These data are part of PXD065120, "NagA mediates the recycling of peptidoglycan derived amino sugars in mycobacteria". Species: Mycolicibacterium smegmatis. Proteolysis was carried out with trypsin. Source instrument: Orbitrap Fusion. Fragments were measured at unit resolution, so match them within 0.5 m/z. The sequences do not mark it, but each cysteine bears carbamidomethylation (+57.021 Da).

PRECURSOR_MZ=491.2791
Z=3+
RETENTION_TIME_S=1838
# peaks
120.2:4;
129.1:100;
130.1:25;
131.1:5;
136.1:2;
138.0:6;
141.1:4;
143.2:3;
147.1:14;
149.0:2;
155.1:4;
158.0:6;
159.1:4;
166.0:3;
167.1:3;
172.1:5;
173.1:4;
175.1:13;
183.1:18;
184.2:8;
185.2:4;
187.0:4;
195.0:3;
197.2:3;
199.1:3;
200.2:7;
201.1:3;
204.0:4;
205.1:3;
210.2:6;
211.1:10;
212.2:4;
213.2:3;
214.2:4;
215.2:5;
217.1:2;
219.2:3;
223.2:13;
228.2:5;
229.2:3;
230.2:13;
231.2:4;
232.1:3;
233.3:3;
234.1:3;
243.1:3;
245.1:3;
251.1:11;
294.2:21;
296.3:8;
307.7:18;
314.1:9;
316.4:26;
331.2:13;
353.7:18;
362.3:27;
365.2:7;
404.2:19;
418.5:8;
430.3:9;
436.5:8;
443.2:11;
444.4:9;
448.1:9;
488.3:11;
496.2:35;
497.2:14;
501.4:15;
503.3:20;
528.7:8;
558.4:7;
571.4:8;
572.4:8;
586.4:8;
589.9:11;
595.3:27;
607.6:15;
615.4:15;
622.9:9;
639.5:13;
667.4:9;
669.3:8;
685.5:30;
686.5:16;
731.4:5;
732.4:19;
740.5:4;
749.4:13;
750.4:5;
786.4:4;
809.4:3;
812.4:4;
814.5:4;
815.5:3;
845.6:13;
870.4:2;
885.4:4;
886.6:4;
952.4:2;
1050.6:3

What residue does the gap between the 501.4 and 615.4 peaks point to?
Subtraction gives 114.0, which matches the residue mass of asparagine (N) (114.0).

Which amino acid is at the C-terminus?
It is arginine (R).

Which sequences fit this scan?
#1 AKLTTAEAANGIGVR, probability 99%

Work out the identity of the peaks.
a2 at 172.1 | y1 at 175.1 | b2-NH3 at 183.1 | b2 at 200.2 | y3 at 331.2 | y5 at 501.4 | b6 at 586.4 | y6 at 615.4 | b8 at 786.4